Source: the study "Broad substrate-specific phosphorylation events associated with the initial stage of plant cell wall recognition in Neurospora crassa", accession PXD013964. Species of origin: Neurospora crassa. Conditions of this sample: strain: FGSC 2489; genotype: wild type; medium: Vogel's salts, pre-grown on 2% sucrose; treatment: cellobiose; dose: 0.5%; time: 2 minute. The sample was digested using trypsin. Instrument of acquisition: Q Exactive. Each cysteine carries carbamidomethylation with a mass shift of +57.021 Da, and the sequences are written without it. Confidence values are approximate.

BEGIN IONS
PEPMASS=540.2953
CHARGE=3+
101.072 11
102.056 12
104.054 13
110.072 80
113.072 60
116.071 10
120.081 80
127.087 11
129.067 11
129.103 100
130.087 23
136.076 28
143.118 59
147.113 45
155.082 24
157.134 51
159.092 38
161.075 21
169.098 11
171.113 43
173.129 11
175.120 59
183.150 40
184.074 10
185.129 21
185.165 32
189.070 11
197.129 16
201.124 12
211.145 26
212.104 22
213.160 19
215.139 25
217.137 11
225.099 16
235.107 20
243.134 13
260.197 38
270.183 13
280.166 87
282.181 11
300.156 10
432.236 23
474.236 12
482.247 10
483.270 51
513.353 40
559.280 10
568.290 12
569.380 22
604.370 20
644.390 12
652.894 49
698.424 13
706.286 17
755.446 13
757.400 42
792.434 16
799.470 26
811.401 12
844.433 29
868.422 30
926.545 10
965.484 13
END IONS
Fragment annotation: {"110.07": "imm. H", "143.12": "a2", "159.09": "imm. W", "171.11": "b2", "175.12": "y1", "270.18": "b3", "432.24": "y3", "482.25": "y8-H2O²⁺", "559.28": "y10-H2O²⁺", "568.29": "y10²⁺", "757.40": "y6", "844.43": "y7"}
First choice: AVVLTPGHSPLDWAR (0.99)
Chemical formula: C74H115N21O20
Monoisotopic mass: 1617.8627 Da
Backbone bonds with an ion: 7 of 14
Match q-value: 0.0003